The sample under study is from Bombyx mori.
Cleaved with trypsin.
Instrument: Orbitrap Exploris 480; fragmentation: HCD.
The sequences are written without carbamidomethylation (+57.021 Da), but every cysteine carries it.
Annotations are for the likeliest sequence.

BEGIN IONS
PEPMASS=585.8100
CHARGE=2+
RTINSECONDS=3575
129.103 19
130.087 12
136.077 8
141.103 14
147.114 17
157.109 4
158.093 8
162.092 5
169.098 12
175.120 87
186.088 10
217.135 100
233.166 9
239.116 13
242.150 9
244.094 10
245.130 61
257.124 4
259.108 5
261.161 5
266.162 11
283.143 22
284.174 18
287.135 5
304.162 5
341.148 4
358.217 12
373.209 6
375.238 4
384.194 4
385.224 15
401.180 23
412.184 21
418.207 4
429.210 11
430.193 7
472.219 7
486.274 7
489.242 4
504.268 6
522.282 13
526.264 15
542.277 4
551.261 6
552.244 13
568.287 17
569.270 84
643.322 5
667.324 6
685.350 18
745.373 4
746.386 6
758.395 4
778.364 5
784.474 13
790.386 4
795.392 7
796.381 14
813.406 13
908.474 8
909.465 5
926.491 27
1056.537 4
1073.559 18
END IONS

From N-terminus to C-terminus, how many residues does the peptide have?
It contains 9 residues.

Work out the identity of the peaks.
147.114,y_1 +K
284.174,y_2 +H
385.224,y_3 +T
522.282,y_4 +H
685.350,y_5 +Y
813.406,y_6 +Q
926.491,y_7 +L
1073.559,y_8 +F
245.130,b_2 +PF
358.217,b_3 +L
486.274,b_4 +Q
129.103,y_1-18
130.087,y_1-17
266.162,y_2-18
504.268,y_4-18
795.392,y_6-18
796.381,y_6-17
908.474,y_7-18
909.465,y_7-17
1056.537,y_8-17
217.135,a_2
233.166,internal FL-28
239.116,internal HT
242.150,internal LQ
261.161,internal FL
542.277,internal LQYH
136.077,imm. Y

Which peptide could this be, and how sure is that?
PFLQYHTHK (prob. 0.99)

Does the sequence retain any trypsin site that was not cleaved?
Missed sites: 0.

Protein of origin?
Vitellogenin (VG, Q27309), residues 1557 to 1565; it is shared, with other genes numbering 1.

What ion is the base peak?
At m/z 217.135 the ion is a_2, which denotes the first 2 residues (PF), charge 1+, minus CO.